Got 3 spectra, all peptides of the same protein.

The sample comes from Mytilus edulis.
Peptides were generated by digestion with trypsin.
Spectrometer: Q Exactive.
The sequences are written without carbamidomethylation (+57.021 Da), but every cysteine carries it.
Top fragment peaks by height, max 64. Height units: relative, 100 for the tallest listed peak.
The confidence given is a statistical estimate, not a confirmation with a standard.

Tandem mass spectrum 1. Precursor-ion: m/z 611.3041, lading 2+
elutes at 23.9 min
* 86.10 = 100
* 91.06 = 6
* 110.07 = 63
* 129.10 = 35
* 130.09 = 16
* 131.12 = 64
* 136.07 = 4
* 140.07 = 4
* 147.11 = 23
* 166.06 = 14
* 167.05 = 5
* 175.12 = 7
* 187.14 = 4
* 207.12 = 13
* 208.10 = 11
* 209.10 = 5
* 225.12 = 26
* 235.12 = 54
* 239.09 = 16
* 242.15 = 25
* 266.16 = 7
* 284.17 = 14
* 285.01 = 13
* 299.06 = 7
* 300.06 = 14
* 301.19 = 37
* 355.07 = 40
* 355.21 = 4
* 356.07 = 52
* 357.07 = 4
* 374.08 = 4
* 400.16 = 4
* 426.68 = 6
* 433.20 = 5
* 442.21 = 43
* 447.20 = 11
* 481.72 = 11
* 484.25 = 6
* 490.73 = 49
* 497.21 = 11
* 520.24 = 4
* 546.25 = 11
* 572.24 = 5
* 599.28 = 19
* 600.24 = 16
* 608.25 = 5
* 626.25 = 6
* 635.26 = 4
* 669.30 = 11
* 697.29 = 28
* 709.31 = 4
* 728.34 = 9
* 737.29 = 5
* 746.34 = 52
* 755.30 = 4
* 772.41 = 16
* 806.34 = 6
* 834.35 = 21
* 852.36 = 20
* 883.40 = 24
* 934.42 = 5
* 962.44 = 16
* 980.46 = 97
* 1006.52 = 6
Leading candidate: LQPHFDEAHK
Probability: 99%
Peak assignments: {"86.10": "immonium L/I", "980.46": "y8", "110.07": "immonium H", "235.12": "int. PH", "746.34": "y6", "490.73": "y8(2+)", "442.21": "y7(2+)", "129.10": "y1-H2O", "697.29": "int. PHFDEA", "225.12": "b2-NH3", "242.15": "b2", "883.40": "y7", "147.11": "y1", "599.28": "y5", "962.44": "y8-H2O", "130.09": "y1-NH3", "284.17": "y2", "207.12": "int. PH-CO", "497.21": "int. PHFD", "546.25": "y9-NH3(2+)", "481.72": "y8-H2O(2+)", "728.34": "y6-H2O", "266.16": "y2-H2O", "484.25": "y4", "209.10": "int. AH", "433.20": "y7-H2O(2+)", "400.16": "int. HFD", "355.21": "y3"}

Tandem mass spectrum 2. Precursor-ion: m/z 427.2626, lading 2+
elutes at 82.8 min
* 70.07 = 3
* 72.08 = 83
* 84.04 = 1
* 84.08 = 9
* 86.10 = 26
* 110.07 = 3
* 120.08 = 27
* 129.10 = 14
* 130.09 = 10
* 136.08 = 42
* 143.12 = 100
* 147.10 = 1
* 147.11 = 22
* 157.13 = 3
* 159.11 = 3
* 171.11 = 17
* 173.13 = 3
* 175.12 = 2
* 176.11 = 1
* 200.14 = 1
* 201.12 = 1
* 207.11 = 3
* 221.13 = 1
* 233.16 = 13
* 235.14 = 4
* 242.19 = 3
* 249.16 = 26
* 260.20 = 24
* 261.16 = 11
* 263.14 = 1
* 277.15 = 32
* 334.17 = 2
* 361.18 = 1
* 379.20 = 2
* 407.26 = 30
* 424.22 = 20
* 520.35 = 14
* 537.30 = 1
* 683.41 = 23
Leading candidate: AVYIFLK
Probability: 99%
Peak assignments: {"143.12": "a2", "72.08": "immonium V", "136.08": "immonium Y", "277.15": "int. YI", "407.26": "y3", "120.08": "immonium F", "86.10": "immonium L/I", "249.16": "int. YI-CO", "260.20": "y2", "683.41": "y5", "147.11": "y1", "424.22": "int. YIF", "171.11": "b2", "520.35": "y4", "129.10": "y1-H2O", "233.16": "int. IF-CO", "261.16": "int. IF", "130.09": "y1-NH3", "84.08": "immonium K-NH3", "235.14": "int. VY-CO", "242.19": "y2-H2O", "334.17": "b3", "537.30": "int. YIFL", "263.14": "int. VY"}

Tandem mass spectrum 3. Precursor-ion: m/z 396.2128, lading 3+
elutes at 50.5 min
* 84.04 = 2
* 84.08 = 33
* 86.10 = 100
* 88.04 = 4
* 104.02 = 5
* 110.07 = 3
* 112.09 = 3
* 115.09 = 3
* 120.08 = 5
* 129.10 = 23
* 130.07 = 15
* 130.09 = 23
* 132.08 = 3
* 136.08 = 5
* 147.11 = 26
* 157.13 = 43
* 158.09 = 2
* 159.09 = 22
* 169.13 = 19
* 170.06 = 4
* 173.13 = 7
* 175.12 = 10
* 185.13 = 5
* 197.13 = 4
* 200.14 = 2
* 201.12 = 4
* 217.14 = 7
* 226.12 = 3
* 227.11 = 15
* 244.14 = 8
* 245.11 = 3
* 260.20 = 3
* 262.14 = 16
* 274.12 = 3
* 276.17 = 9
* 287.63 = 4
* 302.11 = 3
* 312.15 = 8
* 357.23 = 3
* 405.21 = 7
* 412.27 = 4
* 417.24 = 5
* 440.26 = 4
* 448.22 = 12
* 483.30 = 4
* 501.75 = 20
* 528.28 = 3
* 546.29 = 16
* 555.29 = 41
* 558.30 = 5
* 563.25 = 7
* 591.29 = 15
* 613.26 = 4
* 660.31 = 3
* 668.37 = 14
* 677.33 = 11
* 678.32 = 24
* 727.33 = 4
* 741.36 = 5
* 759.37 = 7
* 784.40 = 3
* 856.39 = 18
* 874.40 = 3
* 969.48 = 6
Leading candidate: ALSRPVDWDK
Probability: 99%
Peak assignments: {"86.10": "immonium L/I", "157.13": "a2", "84.08": "immonium K-NH3", "147.11": "y1", "130.09": "y1-NH3", "129.10": "y1-H2O", "159.09": "immonium W", "501.75": "y8(2+)", "169.13": "int. PV-CO", "262.14": "y2", "448.22": "y3", "244.14": "int. SR", "312.15": "int. PVD", "759.37": "y6", "173.13": "int. LS-CO", "563.25": "y4", "185.13": "b2", "558.30": "y9(2+)", "741.36": "y6-H2O", "201.12": "int. LS", "197.13": "int. PV", "440.26": "int. SRPV", "613.26": "int. PVDWD", "88.04": "immonium D", "357.23": "int. LSR", "302.11": "int. DW", "112.09": "immonium R-NH3", "274.12": "int. DW-CO", "245.11": "y2-NH3"}

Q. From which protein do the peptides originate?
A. GST (MEDL_23377, A0A8S3RSB2).

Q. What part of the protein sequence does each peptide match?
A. AVYIFLK (7-13), ALSRPVDWDK (95-104), LQPHFDEAHK (175-184).

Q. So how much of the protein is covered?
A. The peptides include 27 of the 203 residues of the protein (13%).